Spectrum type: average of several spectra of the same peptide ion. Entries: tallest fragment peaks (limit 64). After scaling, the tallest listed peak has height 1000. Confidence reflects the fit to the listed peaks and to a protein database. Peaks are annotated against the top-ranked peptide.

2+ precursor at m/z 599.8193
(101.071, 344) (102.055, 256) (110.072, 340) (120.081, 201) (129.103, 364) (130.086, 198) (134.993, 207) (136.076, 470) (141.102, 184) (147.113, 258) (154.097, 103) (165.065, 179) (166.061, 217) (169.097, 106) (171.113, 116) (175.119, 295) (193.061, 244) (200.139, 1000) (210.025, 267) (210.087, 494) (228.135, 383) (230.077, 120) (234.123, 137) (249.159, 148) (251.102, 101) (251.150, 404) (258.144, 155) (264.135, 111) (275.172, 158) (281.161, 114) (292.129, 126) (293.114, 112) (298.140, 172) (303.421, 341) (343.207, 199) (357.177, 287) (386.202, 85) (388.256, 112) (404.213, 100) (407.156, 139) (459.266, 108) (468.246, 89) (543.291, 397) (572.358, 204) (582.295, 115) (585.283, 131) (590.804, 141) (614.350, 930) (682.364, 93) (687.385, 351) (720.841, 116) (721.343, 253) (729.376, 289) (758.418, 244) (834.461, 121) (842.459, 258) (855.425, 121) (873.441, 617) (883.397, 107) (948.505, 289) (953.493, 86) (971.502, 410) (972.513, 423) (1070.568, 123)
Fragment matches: 147.113 y1; 275.172 y2; 388.256 y3; 614.350 y5; 729.376 y6; 842.459 y7; 971.502 y8; 1070.568 y9; 228.135 b2; 357.177 b3; 585.283 b5; 129.103 y1-H2O; 130.086 y1-NH3; 258.144 y2-NH3; 953.493 y8-H2O; 101.071 a1; 200.139 a2; 468.246 int(PEIQ); 102.055 imm. E; 972.513 y8 13C
Candidate: QVEIDPEIQK
Match confidence: 99%
Molecular formula: C52H87N13O19
Monoisotopic mass: 1197.6241 Da
Explained intensity: 41%
Cleavages seen: 8 of 9

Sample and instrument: Sample from Escherichia coli. The fragments were produced by HCD.